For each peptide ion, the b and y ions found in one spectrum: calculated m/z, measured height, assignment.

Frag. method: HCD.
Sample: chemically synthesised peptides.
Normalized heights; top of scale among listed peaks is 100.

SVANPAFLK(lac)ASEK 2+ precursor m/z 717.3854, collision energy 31
147.113:15 (y1)
187.108:100 (b2)
258.145:43 (b3)
276.155:7 (y2)
363.187:16 (y3)
372.188:13 (b4)
434.225:17 (y4)
447.750:1 (y7++)
469.241:1 (b5)
531.795:52 (y9++)
540.278:1 (b6)
579.811:1 (b11++)
588.817:2 (y10++)
624.335:1 (y11++)
634.341:22 (y5)
644.333:1 (b12++)
747.425:25 (y6)
800.430:1 (b8)
894.493:37 (y7)
965.530:13 (y8)
1062.583:79 (y9)
1176.626:11 (y10)
1247.663:13 (y11)

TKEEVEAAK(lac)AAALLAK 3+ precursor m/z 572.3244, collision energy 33
147.113:38 (y1)
218.150:20 (y2)
230.150:10 (b2)
331.234:20 (y3)
358.677:4 (b6++)
394.195:2 (b7++)
429.276:12 (y8++)
444.318:14 (y4)
464.795:4 (y9++)
488.235:3 (b4)
515.355:23 (y5)
529.772:3 (b9++)
586.392:49 (y6)
587.304:13 (b5)
614.369:7 (y12++)
657.429:100 (y7)
716.346:17 (b6)
787.383:21 (b7)
857.545:26 (y8)
858.420:32 (b8)
928.583:11 (y9)
999.620:4 (y10)
1058.536:6 (b9)

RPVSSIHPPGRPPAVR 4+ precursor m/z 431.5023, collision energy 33
175.119:16 (y1)
221.642:1 (y4++)
254.161:1 (b2)
270.169:2 (y5++)
274.187:1 (y2)
283.840:2 (y8+++)
316.191:14 (y9+++)
320.692:1 (b6++)
345.224:1 (y3)
348.219:1 (y6++)
353.230:1 (b3)
361.877:2 (y10+++)
376.730:3 (y7++)
389.222:3 (b7++)
395.560:1 (b11+++)
425.256:64 (y8++)
440.262:1 (b4)
442.277:8 (y4)
473.783:100 (y9++)
514.785:1 (b10++)
527.294:22 (b5)
539.330:18 (y5)
542.312:7 (y10++)
598.854:1 (y11++)
640.378:43 (b6)
642.370:3 (y12++)
685.886:3 (y13++)
735.420:4 (y14++)
752.453:1 (y7)
777.437:10 (b7)
783.947:1 (y15++)
849.505:2 (y8)
946.558:1 (y9)

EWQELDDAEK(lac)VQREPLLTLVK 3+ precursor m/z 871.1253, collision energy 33
147.113:42 (y1)
246.181:43 (y2)
316.129:23 (b2)
359.265:25 (y3)
444.188:24 (b3)
460.313:32 (y4)
573.230:9 (b4)
573.397:13 (y5)
598.872:10 (y10++)
648.406:10 (y11++)
748.464:20 (y12++)
783.534:22 (y7)
848.504:43 (y14++)
906.017:54 (y15++)
963.531:100 (y16++)
1020.073:73 (y17++)
1084.594:88 (y18++)
1148.623:25 (y19++)
1196.736:8 (y10)
1295.805:7 (y11)
1495.921:7 (y12)

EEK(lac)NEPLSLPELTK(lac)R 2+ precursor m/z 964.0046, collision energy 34
175.119:22 (y1)
259.092:3 (b2)
375.235:5 (y2)
459.209:10 (b3)
476.283:9 (y3)
589.367:7 (y4)
702.294:5 (b5)
815.462:63 (y6)
928.546:11 (y7)
1015.578:25 (y8)
1128.662:8 (y9)
1225.715:100 (y10)
1354.758:12 (y11)
1468.801:16 (y12)